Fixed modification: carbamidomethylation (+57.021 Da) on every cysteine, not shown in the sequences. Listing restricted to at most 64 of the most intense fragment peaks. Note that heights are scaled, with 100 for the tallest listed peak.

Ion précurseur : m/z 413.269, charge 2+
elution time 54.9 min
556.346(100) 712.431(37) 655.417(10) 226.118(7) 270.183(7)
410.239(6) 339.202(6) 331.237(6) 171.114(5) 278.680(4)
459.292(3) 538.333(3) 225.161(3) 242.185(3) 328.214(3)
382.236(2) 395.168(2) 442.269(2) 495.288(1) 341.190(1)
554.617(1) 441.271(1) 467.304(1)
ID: LGVPQLAK
Estimated probability: 99%
Also possible: none in contention
Chemical formula: C38H68N10O10 | Calculated mass: 824.5120 Da | Matched intensity: 94% | Backbone bonds with an ion: 5 of 7 | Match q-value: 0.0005 | Stretches of unproven order: L6-K8
Marked peaks: y3 (331.237) | y4 (459.292) | y5 (556.346) | y5^2+ (278.680) | y6 (655.417) | y6^2+ (328.214) | y7 (712.431) | b2 (171.114) | b3 (270.183) | b5 (495.288) | y4-17 (442.269) | a3 (242.185) | int(PQ) (226.118) | int(PQL) (339.202) | int(PQLA) (410.239)

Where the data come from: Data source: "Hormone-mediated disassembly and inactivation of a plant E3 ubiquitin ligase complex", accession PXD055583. Organism: Arabidopsis thaliana. The study asks how the hormone abscisic acid (ABA) stabilizes its receptor PYL8 by affecting the assembly of CRL4-CDDD E3 ubiquitin ligase complexes and their association with the COP9 signalosome (CSN) in Arabidopsis. Proteomic analysis was used to identify proteins associated with these complexes. enzyme=trypsin. These spectra were measured on TripleTOF 5600.